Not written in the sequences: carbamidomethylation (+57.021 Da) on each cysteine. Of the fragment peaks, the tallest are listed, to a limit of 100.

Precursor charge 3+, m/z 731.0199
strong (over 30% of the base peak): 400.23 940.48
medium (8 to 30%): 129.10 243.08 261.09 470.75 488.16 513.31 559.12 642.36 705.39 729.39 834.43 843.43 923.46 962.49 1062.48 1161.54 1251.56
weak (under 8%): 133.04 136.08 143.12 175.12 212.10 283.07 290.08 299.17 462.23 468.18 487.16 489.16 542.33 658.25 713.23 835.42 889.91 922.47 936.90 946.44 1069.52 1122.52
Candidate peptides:
* KLSVNYEQCEPNSELPQR (prob. 0.99)
PTMs: only the fixed ones
Elemental formula: C92H147N27O33S
Calculated monoisotopic mass: 2190.0375 Da
Error: +0.2 ppm
Explained intensity: 72%
Bonds covered: 12 of 17
Measured neutral mass: 2190.038 Da
Marked peaks: 133.04 -> imm. C(cam), 136.08 -> imm. Y, 175.12 -> y1, 212.10 -> int(PN), 290.08 -> int(CE), 400.23 -> y3, 462.23 -> y8-NH3++, 470.75 -> y8++, 513.31 -> y4, 542.33 -> b5, 642.36 -> y5, 705.39 -> b6, 729.39 -> y6, 834.43 -> b7, 843.43 -> y7, 922.47 -> y8-H2O, 923.46 -> y8-NH3, 940.48 -> y8, 962.49 -> b8, 1069.52 -> y9, 1122.52 -> b9, 1251.56 -> b10

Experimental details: enzyme=trypsin. Mass spectrometer: Orbitrap Fusion Lumos. Fragmentation method: HCD.